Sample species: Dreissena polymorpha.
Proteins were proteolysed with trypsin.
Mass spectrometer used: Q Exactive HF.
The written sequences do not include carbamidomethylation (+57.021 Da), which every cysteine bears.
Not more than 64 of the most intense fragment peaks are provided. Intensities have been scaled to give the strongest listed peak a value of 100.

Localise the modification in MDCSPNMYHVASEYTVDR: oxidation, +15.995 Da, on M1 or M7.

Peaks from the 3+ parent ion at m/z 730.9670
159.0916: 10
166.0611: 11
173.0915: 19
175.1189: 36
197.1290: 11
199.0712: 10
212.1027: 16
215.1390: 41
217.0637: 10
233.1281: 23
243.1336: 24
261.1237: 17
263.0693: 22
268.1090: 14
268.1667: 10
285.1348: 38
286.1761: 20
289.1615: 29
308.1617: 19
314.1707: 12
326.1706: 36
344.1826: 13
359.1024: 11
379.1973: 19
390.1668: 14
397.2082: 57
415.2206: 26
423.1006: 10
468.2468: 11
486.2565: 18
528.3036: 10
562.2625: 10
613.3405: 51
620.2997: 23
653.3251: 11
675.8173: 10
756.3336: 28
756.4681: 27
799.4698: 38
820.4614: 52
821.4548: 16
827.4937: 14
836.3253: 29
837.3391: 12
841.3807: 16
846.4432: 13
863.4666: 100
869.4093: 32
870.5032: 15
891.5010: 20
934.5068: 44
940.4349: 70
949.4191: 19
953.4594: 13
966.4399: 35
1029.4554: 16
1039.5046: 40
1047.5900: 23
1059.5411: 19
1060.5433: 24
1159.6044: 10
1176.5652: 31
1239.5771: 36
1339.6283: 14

Modification site M1, peptide M[Oxidation]DCSPNMYHVASEYTVDR. The observation of b2 at 263.0693, b3 at 423.1006 and y14++ at 841.3807 is consistent with M1 and inconsistent with M7.

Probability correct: 99%
Peaks accounted for: y1 at 175.1189, b2-CH4SO at 199.0712, b2 at 263.0693, b3-CH4SO at 359.1024, b3 at 423.1006, y5 at 653.3251, y14++ at 841.3807, y8 at 940.4349, y9 at 1039.5046, y10 at 1176.5652, y11 at 1339.6283